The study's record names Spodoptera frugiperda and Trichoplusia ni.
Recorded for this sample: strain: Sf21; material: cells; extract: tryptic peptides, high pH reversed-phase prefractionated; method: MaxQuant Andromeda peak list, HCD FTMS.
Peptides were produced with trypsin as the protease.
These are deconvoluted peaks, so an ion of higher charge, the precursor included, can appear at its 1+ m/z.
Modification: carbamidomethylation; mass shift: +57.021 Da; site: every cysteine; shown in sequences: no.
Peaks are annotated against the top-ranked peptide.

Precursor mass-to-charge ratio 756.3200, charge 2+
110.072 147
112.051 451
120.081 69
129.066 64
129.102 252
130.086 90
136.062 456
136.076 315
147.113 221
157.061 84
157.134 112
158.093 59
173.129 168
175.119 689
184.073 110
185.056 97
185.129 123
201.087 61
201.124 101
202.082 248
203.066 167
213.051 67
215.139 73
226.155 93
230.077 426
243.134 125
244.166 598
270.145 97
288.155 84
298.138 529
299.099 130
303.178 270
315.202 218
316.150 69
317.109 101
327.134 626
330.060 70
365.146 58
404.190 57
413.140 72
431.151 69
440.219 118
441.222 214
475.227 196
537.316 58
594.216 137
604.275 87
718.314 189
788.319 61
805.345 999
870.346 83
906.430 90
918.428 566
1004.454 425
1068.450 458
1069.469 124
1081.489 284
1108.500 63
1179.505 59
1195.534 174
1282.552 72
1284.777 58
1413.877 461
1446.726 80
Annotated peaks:
* 136.076 = Y immonium
* 158.093 = y1-17
* 175.119 = y1
* 202.082 = a2
* 213.051 = b2-17
* 230.077 = b2
* 299.099 = b3-18
* 317.109 = b3
* 365.146 = SNY internal
* 404.190 = y3
* 413.140 = b4-18
* 431.151 = b4
* 475.227 = y4
* 594.216 = b5
* 604.275 = y5
* 718.314 = y6
* 788.319 = y7-17
* 805.345 = y7
* 918.428 = y8
* 1081.489 = y9
* 1195.534 = y10
Top hit: NDSNYISNEANDR, probability 99%
Chemical formula: C59H90N20O27 | Precursor mass error: -2.0 ppm | Explained intensity: 38% | Cleavages seen: 10 of 12 | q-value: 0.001 | Measured neutral mass: 1510.625 Da | Peptide ends: one end was not made by the enzyme | Order not fixed by the main ion series: N1-D2, N11-D12